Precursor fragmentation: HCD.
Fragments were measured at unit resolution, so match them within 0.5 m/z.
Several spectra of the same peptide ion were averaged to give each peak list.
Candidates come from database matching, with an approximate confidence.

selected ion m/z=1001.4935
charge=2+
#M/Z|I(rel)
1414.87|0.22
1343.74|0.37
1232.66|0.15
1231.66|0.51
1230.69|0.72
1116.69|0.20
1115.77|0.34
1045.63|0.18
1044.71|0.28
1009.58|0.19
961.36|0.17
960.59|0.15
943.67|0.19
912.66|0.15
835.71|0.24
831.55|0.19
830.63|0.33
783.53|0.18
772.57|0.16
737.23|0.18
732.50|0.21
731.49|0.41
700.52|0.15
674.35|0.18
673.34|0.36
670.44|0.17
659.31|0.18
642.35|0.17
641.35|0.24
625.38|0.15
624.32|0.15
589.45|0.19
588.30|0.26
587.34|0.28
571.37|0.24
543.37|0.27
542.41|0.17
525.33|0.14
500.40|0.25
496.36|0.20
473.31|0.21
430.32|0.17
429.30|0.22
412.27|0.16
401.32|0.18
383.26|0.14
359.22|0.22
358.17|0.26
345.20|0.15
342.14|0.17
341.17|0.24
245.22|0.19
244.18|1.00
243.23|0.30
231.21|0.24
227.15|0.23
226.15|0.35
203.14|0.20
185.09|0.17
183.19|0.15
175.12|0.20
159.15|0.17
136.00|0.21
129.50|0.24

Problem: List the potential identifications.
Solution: TENQDAIDATIVGMLADPK
Confidence in the match: almost certain

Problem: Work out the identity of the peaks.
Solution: a2 (203.14), y2-18 (226.15), b2 (231.21), y2 (244.18), b3 (345.20), y3 (359.22), y4-18 (412.27), y4 (430.32), b4 (473.31), y5-18 (525.33), y5 (543.37), b5 (588.30), b6-18 (641.35), b6 (659.31), y7 (731.49), y7 iso1 (732.50), y8 (830.63), y8 iso1 (831.55), y9 (943.67), y10 (1044.71), y10 iso1 (1045.63), y11 (1115.77), y11 iso1 (1116.69), y12 (1230.69), y12 iso1 (1231.66), y13 (1343.74), y14 (1414.87)